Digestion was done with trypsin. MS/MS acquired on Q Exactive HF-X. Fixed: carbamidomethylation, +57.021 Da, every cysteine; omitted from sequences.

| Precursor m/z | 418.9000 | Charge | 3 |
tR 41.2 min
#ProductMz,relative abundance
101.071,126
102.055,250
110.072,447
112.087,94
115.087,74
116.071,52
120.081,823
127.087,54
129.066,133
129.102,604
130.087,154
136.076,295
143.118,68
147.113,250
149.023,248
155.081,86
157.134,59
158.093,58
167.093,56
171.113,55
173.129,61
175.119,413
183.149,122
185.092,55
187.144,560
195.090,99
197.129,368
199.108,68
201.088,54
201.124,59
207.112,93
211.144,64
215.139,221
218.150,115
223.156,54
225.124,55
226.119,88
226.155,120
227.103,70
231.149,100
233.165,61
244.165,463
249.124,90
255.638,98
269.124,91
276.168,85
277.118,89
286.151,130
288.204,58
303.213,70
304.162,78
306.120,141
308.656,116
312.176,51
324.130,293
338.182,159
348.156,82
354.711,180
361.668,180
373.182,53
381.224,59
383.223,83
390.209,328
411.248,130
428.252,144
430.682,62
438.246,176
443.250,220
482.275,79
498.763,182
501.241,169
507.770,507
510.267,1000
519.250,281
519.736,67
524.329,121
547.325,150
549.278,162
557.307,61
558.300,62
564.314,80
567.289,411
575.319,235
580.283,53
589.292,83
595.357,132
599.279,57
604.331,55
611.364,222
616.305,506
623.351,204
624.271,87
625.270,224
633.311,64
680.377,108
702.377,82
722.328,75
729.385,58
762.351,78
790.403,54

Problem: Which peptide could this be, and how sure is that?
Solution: KVAEFLEGHPK, probability 99%

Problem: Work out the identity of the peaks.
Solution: E immonium = 102.06; H immonium = 110.07; F immonium = 120.08; y1-H2O = 129.10; y1-NH3 = 130.09; y1 = 147.11; b2-NH3 = 211.14; y2-H2O = 226.16; y2 = 244.17; EGH-H2O internal = 306.12; EGH internal = 324.13; AEF internal = 348.16; y3 = 381.22; b4 = 428.25; y4 = 438.25; a5 = 547.33; y5-H2O = 549.28; b5-H2O = 557.31; y5 = 567.29; b5 = 575.32; y6 = 680.38

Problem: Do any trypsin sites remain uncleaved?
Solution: 1 altogether: after K1.

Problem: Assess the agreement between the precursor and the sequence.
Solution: theoretical_mz=418.8996; error=+1.1 ppm.

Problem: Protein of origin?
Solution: plant cystathionine gamma-synthase (DPMN_106854, A0A9D4K5P1, Dreissena polymorpha), residues 287 to 297.

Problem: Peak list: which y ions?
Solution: y1, y2, y3, y4, y5 and y6.